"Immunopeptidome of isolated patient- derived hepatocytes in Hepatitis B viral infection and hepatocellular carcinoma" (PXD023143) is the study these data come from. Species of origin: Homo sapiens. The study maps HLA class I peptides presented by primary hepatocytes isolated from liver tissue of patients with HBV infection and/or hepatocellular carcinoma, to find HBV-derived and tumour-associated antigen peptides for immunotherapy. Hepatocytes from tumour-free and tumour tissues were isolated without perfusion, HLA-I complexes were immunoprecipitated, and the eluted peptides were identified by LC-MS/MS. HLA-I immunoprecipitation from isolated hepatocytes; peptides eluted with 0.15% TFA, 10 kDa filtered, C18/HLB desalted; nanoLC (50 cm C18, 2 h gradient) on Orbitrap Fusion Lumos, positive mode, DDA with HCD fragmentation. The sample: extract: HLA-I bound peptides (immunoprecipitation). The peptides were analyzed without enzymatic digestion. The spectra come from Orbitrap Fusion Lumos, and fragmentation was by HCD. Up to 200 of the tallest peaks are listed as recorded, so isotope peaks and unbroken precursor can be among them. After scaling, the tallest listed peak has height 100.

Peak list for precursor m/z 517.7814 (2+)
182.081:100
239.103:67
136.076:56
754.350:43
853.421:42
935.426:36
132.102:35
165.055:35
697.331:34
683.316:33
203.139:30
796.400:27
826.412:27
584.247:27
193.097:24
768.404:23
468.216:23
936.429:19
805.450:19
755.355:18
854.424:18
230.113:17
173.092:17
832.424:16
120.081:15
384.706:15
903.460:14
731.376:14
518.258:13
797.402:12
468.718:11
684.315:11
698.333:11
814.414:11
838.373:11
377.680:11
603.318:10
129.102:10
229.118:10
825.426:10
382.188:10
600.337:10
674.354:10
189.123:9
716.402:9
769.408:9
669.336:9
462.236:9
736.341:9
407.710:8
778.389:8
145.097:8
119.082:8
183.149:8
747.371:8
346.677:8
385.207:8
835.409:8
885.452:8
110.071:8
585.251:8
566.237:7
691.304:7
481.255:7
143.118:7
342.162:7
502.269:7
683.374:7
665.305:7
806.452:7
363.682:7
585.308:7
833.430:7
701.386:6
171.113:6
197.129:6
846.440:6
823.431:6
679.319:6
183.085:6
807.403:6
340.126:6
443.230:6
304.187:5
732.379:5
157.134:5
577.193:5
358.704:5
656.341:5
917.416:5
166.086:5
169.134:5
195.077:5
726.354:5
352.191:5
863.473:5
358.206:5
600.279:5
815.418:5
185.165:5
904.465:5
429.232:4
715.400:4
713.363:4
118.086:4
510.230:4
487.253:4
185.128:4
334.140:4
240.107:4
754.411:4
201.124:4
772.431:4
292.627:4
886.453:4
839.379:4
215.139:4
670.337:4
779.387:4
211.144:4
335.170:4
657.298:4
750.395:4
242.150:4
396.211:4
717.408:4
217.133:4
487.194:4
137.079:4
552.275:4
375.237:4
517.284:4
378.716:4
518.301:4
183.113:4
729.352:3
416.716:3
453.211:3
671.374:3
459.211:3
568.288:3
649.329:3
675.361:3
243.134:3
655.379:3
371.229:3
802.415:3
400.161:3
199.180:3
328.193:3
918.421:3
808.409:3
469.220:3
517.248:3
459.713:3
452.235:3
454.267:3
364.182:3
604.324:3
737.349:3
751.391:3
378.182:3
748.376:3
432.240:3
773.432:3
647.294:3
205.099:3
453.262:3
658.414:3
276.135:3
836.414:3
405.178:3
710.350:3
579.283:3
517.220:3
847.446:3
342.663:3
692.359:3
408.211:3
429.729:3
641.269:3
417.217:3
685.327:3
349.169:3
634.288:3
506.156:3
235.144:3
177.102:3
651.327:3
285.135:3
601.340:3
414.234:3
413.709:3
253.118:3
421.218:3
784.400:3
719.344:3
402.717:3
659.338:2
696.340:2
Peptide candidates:
#1 TQKELMTAL - 99%
Theoretical neutral mass: 1033.5478 Da
Measured neutral mass: 1033.548 Da
Order not fixed by the main ion series: T1-Q2
Assigned peaks: y1 (132.102); y2-H2O (185.128); y2 (203.139); b2 (230.113); y3 (304.187); b3 (358.206); b7-H2O++ (407.710); b7-H2O++ isotope (408.211); b7++ (416.716); y4-H2O (417.217); b8-H2O++ (443.230); b8++ (452.235); b4 (487.253); b5 (600.337); b5 isotope (601.340); y6-H2O (659.338); b6-H2O (713.363); b6 (731.376); b6 isotope (732.379); y7 (805.450); y7 isotope (806.452); b7-H2O (814.414); b7-H2O isotope (815.418); b7 (832.424); b7 isotope (833.430); b8-H2O (885.452); b8-H2O isotope (886.453); b8 (903.460); b8 isotope (904.465)
Likely co-fragmented peptide: VPFHSDLGY (2+), giving y1 (182.081); b2 (197.129); y2 (239.103); b4 (481.255); b5 (568.288); b6 (683.316); y6 (691.304); b7 (796.400); y7 (838.373); b8 (853.421); y8 (935.426)